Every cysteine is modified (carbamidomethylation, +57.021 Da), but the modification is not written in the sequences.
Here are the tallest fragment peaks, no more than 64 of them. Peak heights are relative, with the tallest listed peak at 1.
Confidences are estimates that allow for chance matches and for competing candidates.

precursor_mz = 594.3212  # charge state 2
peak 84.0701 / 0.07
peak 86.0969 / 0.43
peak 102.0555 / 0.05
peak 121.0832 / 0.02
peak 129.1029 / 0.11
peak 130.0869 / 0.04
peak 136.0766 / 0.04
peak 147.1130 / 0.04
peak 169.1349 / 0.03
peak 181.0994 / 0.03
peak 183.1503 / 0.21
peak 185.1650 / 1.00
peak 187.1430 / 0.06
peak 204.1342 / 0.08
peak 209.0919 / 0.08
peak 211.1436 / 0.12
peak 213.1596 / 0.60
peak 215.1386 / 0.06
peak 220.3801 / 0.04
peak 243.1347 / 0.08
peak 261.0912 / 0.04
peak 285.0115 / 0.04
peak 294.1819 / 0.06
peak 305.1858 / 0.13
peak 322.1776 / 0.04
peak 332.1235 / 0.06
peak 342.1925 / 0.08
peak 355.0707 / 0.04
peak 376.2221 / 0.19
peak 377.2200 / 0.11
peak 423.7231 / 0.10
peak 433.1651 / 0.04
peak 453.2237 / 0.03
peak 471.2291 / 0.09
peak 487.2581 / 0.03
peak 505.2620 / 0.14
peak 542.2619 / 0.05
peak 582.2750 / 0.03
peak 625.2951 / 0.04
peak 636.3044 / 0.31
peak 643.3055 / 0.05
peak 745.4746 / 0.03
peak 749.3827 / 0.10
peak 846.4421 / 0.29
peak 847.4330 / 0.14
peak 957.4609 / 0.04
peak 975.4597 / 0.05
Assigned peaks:
147.1130 y1+
204.1342 y2+
305.1858 y3+
376.2221 y4+
505.2620 y5+
636.3044 y6+
749.3827 y7+
846.4421 y8+
423.7231 y8++
213.1596 b2+
129.1029 y1-H2O+
130.0869 y1-NH3+
487.2581 y5-H2O+
957.4609 y9-H2O+
185.1650 a2+
183.1503 internal PI-CO
211.1436 internal PI
215.1386 internal LE-CO
243.1347 internal LE
261.0912 internal ME
471.2291 internal EPIM
542.2619 internal PIMEA
86.0969 imm(L/I)
102.0555 imm(E)
Best candidate: VLEPIMEATGK (99%)
Modifications: none
Calculated mass: 1186.6268 Da
Error: +0.9 ppm
Intensity explained: 78%

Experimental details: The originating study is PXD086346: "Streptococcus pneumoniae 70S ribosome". Sample: Streptococcus pneumoniae TIGR4. The study checks for ribosomal protein bL27 and its N-terminal processing in purified 70S ribosomes of Streptococcus pneumoniae. Ribosomes from wild-type TIGR4 are compared with those from a TIGR4 mutant lacking the Prp protease, one run each. Experimental condition: strain: TIGR4; material: purified 70S ribosome; genotype: wild type; extract: in-gel trypsin digest, three gel slices. The protein sample was treated with trypsin for digestion. The peptides were measured on Q Exactive HF.